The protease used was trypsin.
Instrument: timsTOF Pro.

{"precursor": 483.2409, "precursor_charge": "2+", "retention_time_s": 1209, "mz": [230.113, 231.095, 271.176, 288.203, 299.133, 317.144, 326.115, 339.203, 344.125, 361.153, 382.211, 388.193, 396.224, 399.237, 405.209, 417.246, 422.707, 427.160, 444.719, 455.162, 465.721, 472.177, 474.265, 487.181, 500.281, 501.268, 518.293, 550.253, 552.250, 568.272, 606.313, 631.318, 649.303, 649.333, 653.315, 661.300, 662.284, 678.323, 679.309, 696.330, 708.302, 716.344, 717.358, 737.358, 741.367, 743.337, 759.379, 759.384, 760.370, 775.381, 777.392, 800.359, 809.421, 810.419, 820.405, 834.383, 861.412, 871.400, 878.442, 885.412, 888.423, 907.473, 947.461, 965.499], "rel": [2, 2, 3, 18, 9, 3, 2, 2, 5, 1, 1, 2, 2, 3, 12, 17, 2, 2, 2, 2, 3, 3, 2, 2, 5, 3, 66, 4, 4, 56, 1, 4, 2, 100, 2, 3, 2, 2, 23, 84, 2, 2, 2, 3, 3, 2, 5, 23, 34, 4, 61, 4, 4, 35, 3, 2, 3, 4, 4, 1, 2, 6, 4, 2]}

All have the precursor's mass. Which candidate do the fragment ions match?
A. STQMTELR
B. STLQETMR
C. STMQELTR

STQMTELR, option A.

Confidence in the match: confident
Fragment assignments: 288.20 = y2, 417.25 = y3, 518.29 = y4, 649.33 = y5, 777.39 = y6, 878.44 = y7, 317.14 = b3, 271.18 = y2-NH3, 399.24 = y3-H2O, 500.28 = y4-H2O, 501.27 = y4-NH3, 631.32 = y5-H2O, 759.38 = y6-H2O, 760.37 = y6-NH3, 861.41 = y7-NH3, 299.13 = b3-H2O, 230.11 = internal TQ, 231.10 = internal TE, 361.15 = internal TQM
Apparently also in the isolation window: GPIQYTER/2 at m/z 482.25, with 396.22 = b4, 405.21 = y3, 568.27 = y4, 696.33 = y5